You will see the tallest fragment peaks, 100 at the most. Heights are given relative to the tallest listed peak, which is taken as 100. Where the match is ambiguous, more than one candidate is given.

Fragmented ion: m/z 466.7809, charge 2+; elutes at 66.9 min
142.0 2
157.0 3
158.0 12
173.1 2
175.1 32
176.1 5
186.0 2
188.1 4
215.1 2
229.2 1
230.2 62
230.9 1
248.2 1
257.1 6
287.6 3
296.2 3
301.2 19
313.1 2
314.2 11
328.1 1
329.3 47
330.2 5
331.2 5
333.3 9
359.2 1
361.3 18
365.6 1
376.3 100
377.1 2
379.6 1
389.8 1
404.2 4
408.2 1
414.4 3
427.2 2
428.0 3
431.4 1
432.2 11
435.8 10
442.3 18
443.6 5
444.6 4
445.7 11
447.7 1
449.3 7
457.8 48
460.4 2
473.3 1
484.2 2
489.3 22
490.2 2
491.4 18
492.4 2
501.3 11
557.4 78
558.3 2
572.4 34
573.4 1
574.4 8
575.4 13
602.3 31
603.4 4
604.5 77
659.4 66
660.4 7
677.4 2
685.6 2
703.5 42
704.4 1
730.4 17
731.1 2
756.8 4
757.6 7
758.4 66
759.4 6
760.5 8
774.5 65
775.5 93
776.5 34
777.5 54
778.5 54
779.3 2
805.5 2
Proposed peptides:
  [TMT6plex]-MAGIGVR (0.99)
Mods: a TMT 6/10/11-plex tag on the N-terminus | Precursor error: -0.4 ppm | Bond coverage: 6 of 6 | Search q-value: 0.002 | Protein match: Keratin, type I cytoskeletal 15 (Krt15, Q61414) | Position in protein: 410-416 | Precursor neutral mass: 931.547 Da
Peak assignments: [(758.4, "b6"), (659.4, "b5"), (457.8, "parent-H2O++"), (572.4, "y6"), (175.1, "y1"), (602.3, "b4"), (489.3, "b3"), (361.3, "b1"), (158.0, "y1-NH3"), (314.2, "y3-NH3"), (432.2, "b2"), (501.3, "y5"), (333.3, "a1"), (574.4, "a4"), (660.4, "b5 13C"), (759.4, "b6 13C"), (257.1, "y2-NH3"), (331.2, "y3"), (404.2, "a2"), (603.4, "b4 13C"), (427.2, "y4-NH3"), (490.2, "b3 13C"), (573.4, "y6 13C")]

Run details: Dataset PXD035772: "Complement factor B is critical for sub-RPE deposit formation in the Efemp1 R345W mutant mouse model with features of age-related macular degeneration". The sample was prepared from Mus musculus. Enzyme used for proteolysis: trypsin. How were the spectra acquired? On Orbitrap Fusion Lumos, using CID. Fragment masses are of low resolution, good to about 0.5 m/z.